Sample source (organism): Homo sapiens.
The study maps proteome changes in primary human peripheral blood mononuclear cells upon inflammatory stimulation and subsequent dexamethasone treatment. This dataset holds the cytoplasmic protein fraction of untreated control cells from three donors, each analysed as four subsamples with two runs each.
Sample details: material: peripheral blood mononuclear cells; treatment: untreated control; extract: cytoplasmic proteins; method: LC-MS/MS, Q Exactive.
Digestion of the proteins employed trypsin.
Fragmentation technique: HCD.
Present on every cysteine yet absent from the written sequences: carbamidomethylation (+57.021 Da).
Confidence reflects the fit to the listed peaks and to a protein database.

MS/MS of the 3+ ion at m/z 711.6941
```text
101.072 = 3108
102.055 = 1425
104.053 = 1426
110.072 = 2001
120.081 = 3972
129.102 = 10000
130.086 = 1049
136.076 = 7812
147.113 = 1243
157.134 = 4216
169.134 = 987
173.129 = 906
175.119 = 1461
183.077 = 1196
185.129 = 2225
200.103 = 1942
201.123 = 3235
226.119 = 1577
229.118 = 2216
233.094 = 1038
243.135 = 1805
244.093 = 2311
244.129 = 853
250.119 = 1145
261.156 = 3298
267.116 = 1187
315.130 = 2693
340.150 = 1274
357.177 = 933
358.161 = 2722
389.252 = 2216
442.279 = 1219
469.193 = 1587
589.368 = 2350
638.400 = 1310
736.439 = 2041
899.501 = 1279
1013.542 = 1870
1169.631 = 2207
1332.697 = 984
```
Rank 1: IAQDLEMYGVNYFSIKNK - 99%
Modified residues: none; Chemical formula: C97H149N23O29S; Precursor error: -0.4 ppm; Intensity explained: 83%
Interpreted peaks: 101.072 -> immonium Q; 102.055 -> immonium E; 104.053 -> immonium M; 120.081 -> immonium F; 129.102 -> y1-H2O; 130.086 -> y1-NH3; 136.076 -> immonium Y; 147.113 -> y1; 157.134 -> a2; 173.129 -> internal SI-CO; 185.129 -> b2; 200.103 -> internal AQ; 201.123 -> internal SI; 229.118 -> internal DL; 243.135 -> internal LE; 244.093 -> internal QD; 244.129 -> y2-NH3; 261.156 -> y2; 315.130 -> internal AQD; 340.150 -> internal DLE-H2O; 357.177 -> internal QDL; 358.161 -> internal DLE; 389.252 -> y3; 589.368 -> y5; 736.439 -> y6; 899.501 -> y7; 1013.542 -> y8; 1169.631 -> y10; 1332.697 -> y11